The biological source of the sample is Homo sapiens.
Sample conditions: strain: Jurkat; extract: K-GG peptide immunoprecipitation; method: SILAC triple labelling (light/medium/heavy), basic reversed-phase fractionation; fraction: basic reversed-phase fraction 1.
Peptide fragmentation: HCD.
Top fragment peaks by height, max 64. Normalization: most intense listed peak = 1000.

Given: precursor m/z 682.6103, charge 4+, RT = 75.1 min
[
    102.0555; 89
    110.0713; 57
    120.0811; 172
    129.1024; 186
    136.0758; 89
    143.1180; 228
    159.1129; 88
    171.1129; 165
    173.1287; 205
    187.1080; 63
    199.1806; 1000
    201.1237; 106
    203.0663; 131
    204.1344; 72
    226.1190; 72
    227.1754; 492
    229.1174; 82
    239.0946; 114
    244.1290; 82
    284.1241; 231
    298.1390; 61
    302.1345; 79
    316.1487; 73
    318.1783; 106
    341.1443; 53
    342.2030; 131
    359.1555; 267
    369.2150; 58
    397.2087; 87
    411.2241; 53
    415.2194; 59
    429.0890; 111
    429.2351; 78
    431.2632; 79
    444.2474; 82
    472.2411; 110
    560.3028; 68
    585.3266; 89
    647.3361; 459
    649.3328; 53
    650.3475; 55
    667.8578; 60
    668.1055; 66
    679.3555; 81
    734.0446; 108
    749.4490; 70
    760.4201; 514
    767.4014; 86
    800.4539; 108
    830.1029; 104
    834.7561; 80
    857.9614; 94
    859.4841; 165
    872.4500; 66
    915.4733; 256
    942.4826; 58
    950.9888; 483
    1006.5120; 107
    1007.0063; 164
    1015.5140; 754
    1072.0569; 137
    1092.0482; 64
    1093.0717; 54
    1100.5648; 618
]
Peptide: ILDSVGIEADDDRLNKVISELNGKN (99%)
PTMs: none
Elemental formula: C115H195N33O43
Calculated monoisotopic mass: 2726.4087 Da
Error: +1.3 ppm
Intensity explained: 67%
Backbone bonds with an ion: 11 of 24
Species: Homo sapiens
Order taken from the database: D12-N22, G23-N25
Assignments:
[
    102.0555; 89 imm. E
    110.0713; 57 unassigned
    120.0811; 172 unassigned
    129.1024; 186 unassigned
    136.0758; 89 unassigned
    143.1180; 228 internal GI-CO
    159.1129; 88 internal SV-CO
    171.1129; 165 internal GI
    173.1287; 205 internal IS-CO
    187.1080; 63 internal SV
    199.1806; 1000 a2
    201.1237; 106 internal IS
    203.0663; 131 internal DS
    204.1344; 72 unassigned
    226.1190; 72 unassigned
    227.1754; 492 b2
    229.1174; 82 internal LD
    239.0946; 114 unassigned
    244.1290; 82 y2-NH3
    284.1241; 231 internal DSV-H2O
    298.1390; 61 internal LDS-H2O
    302.1345; 79 internal DSV
    316.1487; 73 internal LDS
    318.1783; 106 y3
    341.1443; 53 unassigned
    342.2030; 131 b3
    359.1555; 267 internal DSVG
    369.2150; 58 unassigned
    397.2087; 87 unassigned
    411.2241; 53 b4-H2O
    415.2194; 59 internal LDSV
    429.0890; 111 unassigned
    429.2351; 78 b4
    431.2632; 79 unassigned
    444.2474; 82 unassigned
    472.2411; 110 unassigned
    560.3028; 68 unassigned
    585.3266; 89 b6
    647.3361; 459 unassigned
    649.3328; 53 unassigned
    650.3475; 55 unassigned
    667.8578; 60 unassigned
    668.1055; 66 unassigned
    679.3555; 81 unassigned
    734.0446; 108 y20^3
    749.4490; 70 unassigned
    760.4201; 514 unassigned
    767.4014; 86 unassigned
    800.4539; 108 y14^2
    830.1029; 104 unassigned
    834.7561; 80 unassigned
    857.9614; 94 y15^2
    859.4841; 165 unassigned
    872.4500; 66 unassigned
    915.4733; 256 y16^2
    942.4826; 58 y17-NH3^2
    950.9888; 483 y17^2
    1006.5120; 107 y18-H2O^2
    1007.0063; 164 y18-NH3^2
    1015.5140; 754 y18^2
    1072.0569; 137 y19^2
    1092.0482; 64 unassigned
    1093.0717; 54 unassigned
    1100.5648; 618 y20^2
]